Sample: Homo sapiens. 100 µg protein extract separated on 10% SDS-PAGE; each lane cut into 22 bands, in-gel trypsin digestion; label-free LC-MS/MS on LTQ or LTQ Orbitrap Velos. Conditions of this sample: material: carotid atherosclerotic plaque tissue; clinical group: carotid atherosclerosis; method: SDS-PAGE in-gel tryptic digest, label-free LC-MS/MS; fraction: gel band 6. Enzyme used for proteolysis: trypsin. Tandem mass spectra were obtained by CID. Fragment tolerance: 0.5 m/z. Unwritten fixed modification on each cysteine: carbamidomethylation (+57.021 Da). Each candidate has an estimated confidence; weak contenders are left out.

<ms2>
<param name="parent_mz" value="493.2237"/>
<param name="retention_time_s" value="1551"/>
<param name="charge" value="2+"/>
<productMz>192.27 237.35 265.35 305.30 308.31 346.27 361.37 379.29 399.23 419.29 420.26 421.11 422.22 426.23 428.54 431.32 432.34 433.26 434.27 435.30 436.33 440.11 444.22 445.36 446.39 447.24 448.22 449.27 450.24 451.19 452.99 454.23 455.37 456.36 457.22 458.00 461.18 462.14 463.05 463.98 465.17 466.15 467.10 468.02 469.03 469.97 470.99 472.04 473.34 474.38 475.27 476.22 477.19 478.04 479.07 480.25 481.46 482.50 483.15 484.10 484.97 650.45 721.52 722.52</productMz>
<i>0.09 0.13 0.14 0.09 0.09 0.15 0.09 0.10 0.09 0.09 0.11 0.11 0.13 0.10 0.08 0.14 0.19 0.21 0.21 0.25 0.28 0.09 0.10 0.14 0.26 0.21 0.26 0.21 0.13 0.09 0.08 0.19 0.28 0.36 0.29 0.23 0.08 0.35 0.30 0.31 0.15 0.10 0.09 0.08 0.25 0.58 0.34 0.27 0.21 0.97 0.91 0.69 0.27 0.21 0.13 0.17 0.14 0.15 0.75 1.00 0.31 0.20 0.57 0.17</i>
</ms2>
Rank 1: none found